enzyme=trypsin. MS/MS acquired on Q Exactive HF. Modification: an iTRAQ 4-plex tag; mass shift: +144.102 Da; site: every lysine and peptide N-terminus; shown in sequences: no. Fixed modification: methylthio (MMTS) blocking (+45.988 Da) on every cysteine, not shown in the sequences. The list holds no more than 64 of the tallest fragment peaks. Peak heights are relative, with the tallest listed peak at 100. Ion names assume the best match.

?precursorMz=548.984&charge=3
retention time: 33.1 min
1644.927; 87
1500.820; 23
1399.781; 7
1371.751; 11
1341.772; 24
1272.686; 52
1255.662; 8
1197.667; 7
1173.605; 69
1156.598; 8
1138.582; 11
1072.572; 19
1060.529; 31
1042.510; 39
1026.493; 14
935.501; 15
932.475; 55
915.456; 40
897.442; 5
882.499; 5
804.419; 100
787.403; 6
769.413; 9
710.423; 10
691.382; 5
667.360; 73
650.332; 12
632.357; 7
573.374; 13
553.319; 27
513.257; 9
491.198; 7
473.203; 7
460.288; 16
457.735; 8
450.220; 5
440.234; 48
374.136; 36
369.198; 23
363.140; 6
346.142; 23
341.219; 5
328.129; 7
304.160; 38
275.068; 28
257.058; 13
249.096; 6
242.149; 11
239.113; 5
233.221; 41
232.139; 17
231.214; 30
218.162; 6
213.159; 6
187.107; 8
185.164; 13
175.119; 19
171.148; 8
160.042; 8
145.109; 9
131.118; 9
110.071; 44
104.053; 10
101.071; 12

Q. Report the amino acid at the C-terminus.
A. It is arginine (R).

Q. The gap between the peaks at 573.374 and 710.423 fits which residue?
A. The gap comes to 137.049. The residue that fits is histidine (H), residue mass 137.059.

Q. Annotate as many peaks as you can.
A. 175.12 [y1]; 304.16 [y2]; 691.38 [y4]; 935.50 [y6]; 1072.57 [y7]; 1399.78 [y10]; 460.29 [b3]; 573.37 [b4]; 710.42 [b5]; 1341.77 [b9]; 218.16 [a1]; 1644.93 [precursor]; 104.05 [Imm-M]; 110.07 [Imm-H]; 145.11 [tag ion]

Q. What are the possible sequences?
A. TTLLHMLKDER (confident)

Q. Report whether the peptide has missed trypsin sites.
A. 1 left uncut: after K8.